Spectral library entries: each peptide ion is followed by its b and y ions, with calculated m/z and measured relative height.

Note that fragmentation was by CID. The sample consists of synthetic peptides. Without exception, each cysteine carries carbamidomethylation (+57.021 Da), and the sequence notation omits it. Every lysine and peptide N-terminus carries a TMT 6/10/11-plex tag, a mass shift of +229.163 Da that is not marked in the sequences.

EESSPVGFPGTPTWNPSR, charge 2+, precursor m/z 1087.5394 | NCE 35
359.213 18.01 [b1], 473.247 9.00 [y4], 488.255 17.00 [b2], 556.778 3.00 [y10^2], 575.287 17.00 [b3],
630.312 5.00 [y11^2], 659.326 4.00 [y5], 662.319 38.99 [b4], 759.372 4.00 [b5], 760.374 2.00 [y6],
843.915 1.00 [y16^2], 857.426 37.01 [y7], 858.441 38.99 [b6], 915.462 30.00 [b7], 958.474 7.00 [y8],
1015.496 9.00 [y9], 1062.531 81.98 [b8], 1112.548 100.00 [y10], 1159.583 3.00 [b9], 1216.605 6.00 [b10],
1259.617 13.00 [y11], 1316.638 38.99 [y12], 1317.652 31.01 [b11], 1415.707 3.00 [y13], 1512.759 48.00 [y14],
1515.753 1.00 [b13], 1599.791 9.00 [y15], 1686.823 13.00 [y16], 1701.832 3.00 [b14], 1815.875 13.00 [b15],
1999.960 2.00 [b17]

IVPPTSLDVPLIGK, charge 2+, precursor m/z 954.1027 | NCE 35
343.254 25.00 [b1], 376.276 14.00 [y1], 433.297 14.00 [y2], 442.323 58.98 [b2], 539.375 3.00 [b3],
542.352 2.00 [y8^2], 546.381 7.00 [y3], 585.868 2.00 [y9^2], 659.465 5.00 [y4], 684.919 2.00 [y11^2],
733.445 74.02 [y12^2], 737.476 7.00 [b5], 756.518 54.00 [y5], 782.979 7.00 [y13^2], 824.508 6.00 [b6],
855.586 41.99 [y6], 937.592 10.00 [b7], 970.613 8.00 [y7], 1052.619 25.00 [b8], 1083.698 5.00 [y8],
1151.687 17.00 [b9], 1170.729 6.00 [y9], 1248.740 2.00 [b10], 1271.777 4.00 [y10], 1361.824 3.00 [b11],
1368.830 7.00 [y11], 1465.883 100.00 [y12], 1474.908 8.00 [b12], 1531.930 3.00 [b13], 1564.951 13.00 [y13]

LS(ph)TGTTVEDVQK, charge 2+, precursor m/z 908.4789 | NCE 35
343.254 11.00 [b1], 376.276 100.00 [y1], 473.774 2.00 [y6^2], 504.334 12.00 [y2], 510.253 7.00 [b2],
574.822 2.00 [y8^2], 603.403 81.98 [y3], 611.300 10.00 [b3], 653.856 2.00 [y10^2], 668.322 7.00 [b4],
718.430 23.00 [y4], 737.355 6.00 [y11^2], 769.369 7.00 [b5], 847.472 31.01 [y5], 870.417 12.00 [b6],
946.541 16.00 [y6], 969.486 5.00 [b7], 1047.588 18.01 [y7], 1098.528 13.00 [b8], 1148.636 12.00 [y8],
1205.657 25.00 [y9], 1213.555 40.99 [b9], 1306.705 31.01 [y10], 1312.624 3.00 [b10], 1440.682 27.00 [b11],
1473.703 4.00 [y11]

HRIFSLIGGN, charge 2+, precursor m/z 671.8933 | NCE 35
247.104 3.00 [y3], 360.188 5.00 [y4], 367.229 4.00 [b1], 435.761 13.00 [b5^2], 473.272 3.00 [y5],
488.782 2.00 [y9^2], 492.303 62.01 [b6^2], 523.330 8.00 [b2], 548.845 100.00 [b7^2], 560.304 5.00 [y6],
577.356 52.98 [b8^2], 605.867 75.98 [b9^2], 636.414 17.00 [b3], 707.372 2.00 [y7], 783.483 10.00 [b4],
820.456 1.00 [y8], 870.515 3.00 [b5], 976.557 7.00 [y9], 983.599 18.99 [b6], 1096.683 15.00 [b7],
1153.704 4.00 [b8], 1210.726 2.00 [b9]

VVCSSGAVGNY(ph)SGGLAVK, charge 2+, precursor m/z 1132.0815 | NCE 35
329.239 12.00 [b1], 376.276 70.02 [y1], 428.307 31.01 [b2], 475.344 33.01 [y2], 546.381 37.99 [y3],
588.338 25.00 [b3], 609.310 2.00 [y9^2], 637.821 3.00 [y10^2], 659.465 10.00 [y4], 675.370 18.99 [b4],
687.355 3.00 [y11^2], 716.487 16.00 [y5], 751.384 3.00 [y13^2], 762.402 23.00 [b5], 773.508 22.00 [y6],
794.900 4.00 [y14^2], 819.423 28.00 [b6], 838.416 9.00 [y15^2], 860.540 31.01 [y7], 890.460 66.99 [b7],
918.432 5.00 [y16^2], 967.966 6.00 [y17^2], 989.529 100.00 [b8], 1046.550 29.00 [b9], 1103.570 33.01 [y8],
1160.593 14.00 [b10], 1217.613 8.00 [y9], 1274.634 73.00 [y10], 1373.703 22.00 [y11], 1403.623 9.00 [b11],
1444.740 10.00 [y12], 1490.655 6.00 [b12], 1501.761 13.00 [y13], 1547.676 6.00 [b13], 1588.793 13.00 [y14],
1604.698 6.00 [b14], 1675.825 7.00 [y15], 1717.782 7.00 [b15], 1788.819 10.00 [b16], 1835.856 3.00 [y16],
1887.887 9.00 [b17], 1934.924 5.00 [y17]